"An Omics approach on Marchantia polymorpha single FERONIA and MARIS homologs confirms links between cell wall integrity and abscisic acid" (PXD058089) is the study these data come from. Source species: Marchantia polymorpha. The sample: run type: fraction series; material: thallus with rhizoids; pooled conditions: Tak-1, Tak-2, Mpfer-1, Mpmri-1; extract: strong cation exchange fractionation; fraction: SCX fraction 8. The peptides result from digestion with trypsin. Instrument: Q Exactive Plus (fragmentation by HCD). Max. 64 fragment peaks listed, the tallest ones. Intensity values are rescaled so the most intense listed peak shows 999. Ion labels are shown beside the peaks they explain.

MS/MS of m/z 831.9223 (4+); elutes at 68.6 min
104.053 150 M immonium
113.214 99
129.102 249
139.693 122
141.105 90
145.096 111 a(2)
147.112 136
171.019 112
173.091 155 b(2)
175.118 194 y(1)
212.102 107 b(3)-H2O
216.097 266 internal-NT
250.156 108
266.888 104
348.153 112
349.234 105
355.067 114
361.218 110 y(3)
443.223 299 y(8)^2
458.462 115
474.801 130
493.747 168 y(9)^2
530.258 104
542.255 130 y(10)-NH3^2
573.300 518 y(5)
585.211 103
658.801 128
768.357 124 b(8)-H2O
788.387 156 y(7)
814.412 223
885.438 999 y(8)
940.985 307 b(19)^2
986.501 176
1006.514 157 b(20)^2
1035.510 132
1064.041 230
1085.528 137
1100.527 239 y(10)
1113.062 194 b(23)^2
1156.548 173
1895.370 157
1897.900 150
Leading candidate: ATGAGLEWKPKPAVTSTANMGGVNTPSQPDSVR (90%)
Modified residues: none
Molecular formula: C142H230N42O48S
Backbone bonds with an ion: 10 of 32
Protein: GBF-interacting protein 1 N-terminal domain-containing protein (AXG93_3415s1270, A0A176WEL4)
Residues: 420-452
Taxon: Marchantia polymorpha
Precursor neutral mass: 3323.660 Da